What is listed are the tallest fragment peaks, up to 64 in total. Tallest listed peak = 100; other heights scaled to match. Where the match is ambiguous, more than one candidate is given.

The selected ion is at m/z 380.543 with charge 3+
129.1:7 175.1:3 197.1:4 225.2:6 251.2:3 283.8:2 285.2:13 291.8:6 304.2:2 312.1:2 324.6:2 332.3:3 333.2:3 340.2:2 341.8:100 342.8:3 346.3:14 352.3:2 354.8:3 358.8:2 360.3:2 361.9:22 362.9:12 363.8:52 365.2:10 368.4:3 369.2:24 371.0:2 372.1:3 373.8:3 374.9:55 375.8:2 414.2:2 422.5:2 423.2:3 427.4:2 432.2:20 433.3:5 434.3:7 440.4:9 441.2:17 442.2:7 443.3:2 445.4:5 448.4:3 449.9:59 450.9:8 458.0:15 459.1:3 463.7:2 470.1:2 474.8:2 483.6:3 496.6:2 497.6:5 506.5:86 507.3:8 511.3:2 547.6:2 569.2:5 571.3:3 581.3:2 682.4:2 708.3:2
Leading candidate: KISEIHQER (confidence 0.99)
Modified residues: none | Protein match: NADP-dependent oxidoreductase domain-containing protein (KIW84_053045, A0A9D4WP95) | Position in protein: 290-298 | Species: Pisum sativum | Measured neutral mass: 1138.607 Da | Order taken from the database: S3-E4, Q7-E8
Peak identities:
175.1  y1
432.2  y3
569.2  y4
285.2  y4^2
341.8  y5^2
449.9  y7^2
506.5  y8^2
571.3  b5
354.8  b6^2
225.2  b2-17
374.9  parent-18^3
433.3  y3 13C

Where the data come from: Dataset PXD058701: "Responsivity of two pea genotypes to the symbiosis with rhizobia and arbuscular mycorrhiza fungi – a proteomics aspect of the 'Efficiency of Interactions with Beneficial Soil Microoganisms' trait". Species sampled: Lathyrus oleraceus. The sample: strain: k-3358 (low responsive); material: root; treatment: Rhizobium leguminosarum bv. viciae RCAM 1026 + arbuscular mycorrhizal fungi; time: 4 weeks growth; medium: non-sterile soil. Digested with trypsin. Note that the data were acquired on LTQ Orbitrap with CID fragmentation. Fragment m/z values are accurate only to about 0.5.